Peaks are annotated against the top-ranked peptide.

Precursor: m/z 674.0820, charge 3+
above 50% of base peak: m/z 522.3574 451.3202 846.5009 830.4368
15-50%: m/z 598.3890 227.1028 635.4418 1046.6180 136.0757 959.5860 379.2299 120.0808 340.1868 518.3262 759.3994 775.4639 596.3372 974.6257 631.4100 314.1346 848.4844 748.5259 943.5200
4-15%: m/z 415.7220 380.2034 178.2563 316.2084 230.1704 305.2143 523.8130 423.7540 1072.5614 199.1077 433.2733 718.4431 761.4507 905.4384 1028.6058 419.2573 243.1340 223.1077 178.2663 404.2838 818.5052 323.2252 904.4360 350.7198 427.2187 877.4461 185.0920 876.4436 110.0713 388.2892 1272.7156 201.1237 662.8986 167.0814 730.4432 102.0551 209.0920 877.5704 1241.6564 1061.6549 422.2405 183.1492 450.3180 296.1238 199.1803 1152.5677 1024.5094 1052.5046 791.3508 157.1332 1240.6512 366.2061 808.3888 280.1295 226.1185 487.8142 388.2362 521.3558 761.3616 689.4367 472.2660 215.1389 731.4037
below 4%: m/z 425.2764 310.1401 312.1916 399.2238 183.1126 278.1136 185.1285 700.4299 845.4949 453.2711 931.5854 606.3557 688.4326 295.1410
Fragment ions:
522.3574 y2
451.3202 y1
846.5009 b6
635.4418 y3
1046.6180 b8
959.5860 b7
340.1868 internal-PEL
518.3262 b2
775.4639 b5
974.6257 y6
631.4100 b3
314.1346 internal-SPE
748.5259 y4
305.2143 intact tag
718.4431 b4
1028.6058 b8-H2O
419.2573 b1
818.5052 a6
427.2187 internal-ISPE
1272.7156 b10
102.0551 immonium E
877.5704 y5
1061.6549 y7
296.1238 internal-SPE-H2O
487.8142 y6++
700.4299 b4-H2O
453.2711 internal-PELI
931.5854 a7
Proposed peptide: (tmtpro)-NVLSGAISPELIAK(tmtpro)
Match probability: 99%
Mods: a TMTpro tag on the N-terminus and a TMTpro tag on K14 | Elemental formula: C79[13C]14H160N18[15N]4O26 | Theoretical neutral mass: 2019.2225 Da | Matched intensity: 46% | Protein: Transcription elongation factor A protein 3 (Tcea3, P23881) | Protein's organism: Mus musculus | Residues the ladder does not order: none
Probable second peptide in the scan: (tmtpro)-QYYALEVSYFK(tmtpro), 3+, precursor 673.71. Ions: b2 596.3372, y2 598.3890, b3 759.3994, y3 761.4507, b4 830.4368, y4 848.4844, b5 943.5200, b6 1072.5614

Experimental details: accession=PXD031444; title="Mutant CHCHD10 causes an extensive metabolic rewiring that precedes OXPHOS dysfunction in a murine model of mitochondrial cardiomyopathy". organism=Mus musculus. Recorded for this sample: material: heart. Cleaved with trypsin. The instrument was Orbitrap Fusion Lumos, and the fragmentation method was HCD.